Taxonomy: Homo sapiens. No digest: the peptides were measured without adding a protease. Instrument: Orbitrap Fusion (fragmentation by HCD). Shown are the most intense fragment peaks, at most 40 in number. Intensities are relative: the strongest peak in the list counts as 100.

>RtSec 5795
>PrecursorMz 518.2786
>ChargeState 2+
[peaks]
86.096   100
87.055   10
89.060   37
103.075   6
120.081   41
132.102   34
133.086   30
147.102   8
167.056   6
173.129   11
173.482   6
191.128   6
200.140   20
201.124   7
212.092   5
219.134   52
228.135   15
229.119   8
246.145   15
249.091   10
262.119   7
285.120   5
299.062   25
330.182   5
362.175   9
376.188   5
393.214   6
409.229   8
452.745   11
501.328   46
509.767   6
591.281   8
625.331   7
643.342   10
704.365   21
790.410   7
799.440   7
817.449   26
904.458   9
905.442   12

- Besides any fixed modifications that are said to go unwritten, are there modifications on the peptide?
  No reportable modification.

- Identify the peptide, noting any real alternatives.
  NLNSTLFNL
Posterior probability: 99%

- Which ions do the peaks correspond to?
  132.102  y1 +L
246.145  y2 +N
393.214  y3 +F
228.135  b2 +NL
643.342  b6
790.410  b7 +F
904.458  b8 +N
229.119  y2-NH3
376.188  y3-NH3
625.331  b6-H2O
87.055  a1
200.140  a2
509.767  prec-NH3^2
262.119  internal-FN
86.096  immonium L/I
120.081  immonium F
Likely also present: TM(+15.99)ITQLISL, charge 2, m/z 518.29; its peaks: y2 219.134, b2 249.091, b3 362.175, b5 591.281, b6 704.365, b7 817.449